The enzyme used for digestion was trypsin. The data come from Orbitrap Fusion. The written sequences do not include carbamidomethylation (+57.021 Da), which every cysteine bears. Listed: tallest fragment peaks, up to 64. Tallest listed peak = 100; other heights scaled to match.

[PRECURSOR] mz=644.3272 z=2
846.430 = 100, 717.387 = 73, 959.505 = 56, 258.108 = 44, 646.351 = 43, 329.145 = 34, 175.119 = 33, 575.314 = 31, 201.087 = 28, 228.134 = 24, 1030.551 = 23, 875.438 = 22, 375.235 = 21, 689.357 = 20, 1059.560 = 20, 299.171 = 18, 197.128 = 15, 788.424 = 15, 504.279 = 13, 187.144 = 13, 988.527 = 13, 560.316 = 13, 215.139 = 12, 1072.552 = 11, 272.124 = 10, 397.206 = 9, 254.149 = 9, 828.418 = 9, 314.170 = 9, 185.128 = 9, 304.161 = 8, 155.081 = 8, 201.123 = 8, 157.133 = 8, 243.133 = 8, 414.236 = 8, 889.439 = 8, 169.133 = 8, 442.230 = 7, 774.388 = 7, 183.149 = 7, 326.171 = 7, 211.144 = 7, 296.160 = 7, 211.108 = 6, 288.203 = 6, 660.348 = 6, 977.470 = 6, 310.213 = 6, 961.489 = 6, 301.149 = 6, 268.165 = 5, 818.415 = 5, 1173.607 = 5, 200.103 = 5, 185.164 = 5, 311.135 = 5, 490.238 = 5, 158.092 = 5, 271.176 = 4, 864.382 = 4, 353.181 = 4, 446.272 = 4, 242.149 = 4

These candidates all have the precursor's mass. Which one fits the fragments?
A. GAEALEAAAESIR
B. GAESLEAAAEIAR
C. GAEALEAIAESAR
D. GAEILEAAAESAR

A fits best.

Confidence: almost certain, 99%
Peak identities: 175.12 y1, 288.20 y2, 375.24 y3, 504.28 y4, 575.31 y5, 646.35 y6, 717.39 y7, 846.43 y8, 1030.55 y10, 258.11 b3, 329.15 b4, 442.23 b5, 158.09 y1-NH3, 271.18 y2-NH3, 828.42 y8-H2O, 311.14 b4-H2O, 301.15 a4, 414.24 a5, 157.13 int(AL-CO), 185.13 int(AL), 201.09 int(AE), 201.12 int(SI), 215.14 int(LE-CO), 243.13 int(LE), 272.12 int(AEA), 296.16 int(EAL-H2O), 314.17 int(EAL)
Probably co-isolated: VQALGGAMEAALR, charge 2, m/z 643.85; its peaks: 228.13 b2, 299.17 b3, 818.42 y8, 875.44 y9, 988.53 y10, 1059.56 y11